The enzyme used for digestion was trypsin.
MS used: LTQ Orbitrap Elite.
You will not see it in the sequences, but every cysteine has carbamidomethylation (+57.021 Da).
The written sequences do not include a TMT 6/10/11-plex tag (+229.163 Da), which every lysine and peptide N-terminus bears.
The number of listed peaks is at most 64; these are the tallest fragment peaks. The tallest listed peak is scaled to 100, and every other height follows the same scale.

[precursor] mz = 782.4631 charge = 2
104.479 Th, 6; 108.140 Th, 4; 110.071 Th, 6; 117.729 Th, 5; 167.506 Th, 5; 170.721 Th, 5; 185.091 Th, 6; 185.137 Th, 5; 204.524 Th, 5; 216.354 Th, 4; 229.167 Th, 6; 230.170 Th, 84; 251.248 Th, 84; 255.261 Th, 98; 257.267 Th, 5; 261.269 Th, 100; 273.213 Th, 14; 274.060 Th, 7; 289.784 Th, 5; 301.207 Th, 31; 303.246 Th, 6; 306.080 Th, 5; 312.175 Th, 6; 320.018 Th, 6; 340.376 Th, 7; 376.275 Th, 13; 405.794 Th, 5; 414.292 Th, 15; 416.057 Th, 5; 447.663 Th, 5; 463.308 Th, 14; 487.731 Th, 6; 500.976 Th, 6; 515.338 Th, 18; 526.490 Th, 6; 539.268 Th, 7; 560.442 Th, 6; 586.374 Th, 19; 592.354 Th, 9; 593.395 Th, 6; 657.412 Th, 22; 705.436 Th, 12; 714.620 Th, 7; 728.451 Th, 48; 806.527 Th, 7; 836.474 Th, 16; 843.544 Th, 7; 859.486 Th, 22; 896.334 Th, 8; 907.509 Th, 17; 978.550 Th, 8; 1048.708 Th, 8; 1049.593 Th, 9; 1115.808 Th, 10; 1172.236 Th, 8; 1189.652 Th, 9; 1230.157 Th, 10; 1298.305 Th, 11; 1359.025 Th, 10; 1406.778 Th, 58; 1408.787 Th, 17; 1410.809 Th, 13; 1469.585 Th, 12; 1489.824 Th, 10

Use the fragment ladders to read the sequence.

The precursor ion at m/z 782.4631 carries charge 2+, so its neutral mass is 1562.912 Da.

Start at 19.018 (water plus a proton) and follow the y series from the C-terminus:
y1 376.275: +357.257 = K(+229.16)
y2 463.308: +87.033 = S
y3 592.354: +129.046 = E
y4 705.436: +113.082 = L/I
y5 836.474: +131.038 = M
y6 907.509: +71.035 = A
y7 978.550: +71.041 = A
y8 1049.593: +71.043 = A
The whole peptide (MH+) lies 514.33 above the last y ion, matching a gap (could be E + R, or V + W, after taking off the terminal +229.16, in either order)

Series: b; read from: N-terminus; start: a proton (1.007):
b1 301.207: +300.200 = A with the terminal +229.16
b2 414.292: +113.085 = L/I
b3 515.338: +101.046 = T
b4 586.374: +71.036 = A
b5 657.412: +71.038 = A
b6 728.451: +71.039 = A
b7 859.486: +131.035 = M

ALTAAAMIESK is the matched peptide, and its calculated mass is 1562.911 Da. The steps do not tell L from I, so the letters chosen there are not shown by the ladders.

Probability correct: 0.99
Peak assignments: y1 376.28 | y2 463.31 | y3 592.35 | y4 705.44 | y5 836.47 | y6 907.51 | y7 978.55 | y8 1049.59 | b1 301.21 | b2 414.29 | b3 515.34 | b4 586.37 | b5 657.41 | b6 728.45 | b7 859.49 | a1 273.21 | tag ion 230.17